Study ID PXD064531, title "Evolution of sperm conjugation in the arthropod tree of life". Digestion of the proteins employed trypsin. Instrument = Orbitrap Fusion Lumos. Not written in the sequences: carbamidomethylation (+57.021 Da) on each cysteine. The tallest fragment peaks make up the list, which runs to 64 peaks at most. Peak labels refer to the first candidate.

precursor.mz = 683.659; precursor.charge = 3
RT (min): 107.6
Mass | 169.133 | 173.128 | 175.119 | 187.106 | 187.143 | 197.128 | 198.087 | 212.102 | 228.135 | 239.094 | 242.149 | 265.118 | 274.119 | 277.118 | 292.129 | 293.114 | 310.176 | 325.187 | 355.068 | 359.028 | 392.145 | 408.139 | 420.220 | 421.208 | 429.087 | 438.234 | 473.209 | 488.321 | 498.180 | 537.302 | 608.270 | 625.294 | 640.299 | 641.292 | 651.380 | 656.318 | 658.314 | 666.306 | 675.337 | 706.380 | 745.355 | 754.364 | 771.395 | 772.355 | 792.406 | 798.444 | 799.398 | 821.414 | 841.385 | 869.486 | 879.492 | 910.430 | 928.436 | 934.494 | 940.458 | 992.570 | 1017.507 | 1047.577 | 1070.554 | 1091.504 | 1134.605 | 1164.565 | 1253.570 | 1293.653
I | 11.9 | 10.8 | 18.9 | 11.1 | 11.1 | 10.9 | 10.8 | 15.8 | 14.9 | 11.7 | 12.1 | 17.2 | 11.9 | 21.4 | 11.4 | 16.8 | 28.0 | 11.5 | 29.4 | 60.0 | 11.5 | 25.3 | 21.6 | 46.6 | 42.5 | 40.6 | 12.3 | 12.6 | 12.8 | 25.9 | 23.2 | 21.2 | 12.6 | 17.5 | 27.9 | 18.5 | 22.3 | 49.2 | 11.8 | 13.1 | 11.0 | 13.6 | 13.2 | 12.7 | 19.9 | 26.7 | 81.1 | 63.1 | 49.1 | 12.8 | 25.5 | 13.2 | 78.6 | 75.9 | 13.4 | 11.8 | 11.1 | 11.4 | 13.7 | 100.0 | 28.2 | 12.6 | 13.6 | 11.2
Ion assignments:
310.176 y2 +YK
438.234 y3 +Q
537.302 y4 +V
799.398 y6 +DF
928.436 y7 +E
1091.504 y8 +Y
841.385 y14++
625.294 b7
772.355 b8 +F
420.220 y3-H2O
421.208 y3-NH3
910.430 y7-H2O
608.270 b7-NH3
940.458 b10-H2O
392.145 int EDF
408.139 int YED
Leading candidate: NGPVEGAFSVYEDFVQYK
Reliability: confident, 99%
Modified residues: none; Formula: C95H133N21O30; Calculated mass: 2047.9527 Da; Bonds covered: 9 of 17; Neutral mass: 2047.955 Da